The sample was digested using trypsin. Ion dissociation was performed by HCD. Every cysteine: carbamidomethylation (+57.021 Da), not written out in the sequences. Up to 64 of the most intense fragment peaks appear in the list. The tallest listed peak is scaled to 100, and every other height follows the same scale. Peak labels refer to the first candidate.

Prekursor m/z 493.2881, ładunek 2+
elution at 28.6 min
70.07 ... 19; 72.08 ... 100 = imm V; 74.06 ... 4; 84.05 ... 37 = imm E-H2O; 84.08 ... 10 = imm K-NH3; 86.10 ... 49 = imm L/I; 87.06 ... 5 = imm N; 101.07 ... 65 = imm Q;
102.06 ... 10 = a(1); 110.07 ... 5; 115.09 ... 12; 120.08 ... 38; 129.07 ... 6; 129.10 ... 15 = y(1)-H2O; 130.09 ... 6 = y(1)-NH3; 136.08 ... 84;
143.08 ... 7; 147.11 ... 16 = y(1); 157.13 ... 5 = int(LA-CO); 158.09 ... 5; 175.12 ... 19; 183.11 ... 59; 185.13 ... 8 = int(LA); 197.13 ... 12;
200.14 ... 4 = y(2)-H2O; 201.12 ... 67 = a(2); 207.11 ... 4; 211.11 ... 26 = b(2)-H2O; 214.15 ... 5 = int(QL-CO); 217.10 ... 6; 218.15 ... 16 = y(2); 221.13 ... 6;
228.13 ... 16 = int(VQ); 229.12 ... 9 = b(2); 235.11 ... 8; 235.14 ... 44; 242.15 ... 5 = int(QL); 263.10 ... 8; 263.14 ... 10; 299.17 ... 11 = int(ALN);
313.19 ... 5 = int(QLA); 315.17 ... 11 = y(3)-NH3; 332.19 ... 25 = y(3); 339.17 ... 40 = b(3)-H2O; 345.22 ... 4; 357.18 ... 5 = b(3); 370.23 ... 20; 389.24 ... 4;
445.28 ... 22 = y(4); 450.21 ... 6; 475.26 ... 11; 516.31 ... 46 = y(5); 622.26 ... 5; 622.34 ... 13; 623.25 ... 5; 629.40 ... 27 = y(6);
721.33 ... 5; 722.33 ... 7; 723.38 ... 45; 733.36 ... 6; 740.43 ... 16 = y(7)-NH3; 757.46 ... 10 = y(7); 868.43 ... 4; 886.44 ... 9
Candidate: EVQLALNAK [99%]
PTMs: none
Chemical formula: C43H76N12O14
Calculated mass: 984.5604 Da
Error: +1.3 ppm
Explained intensity: 58%
Bond coverage: 7 of 8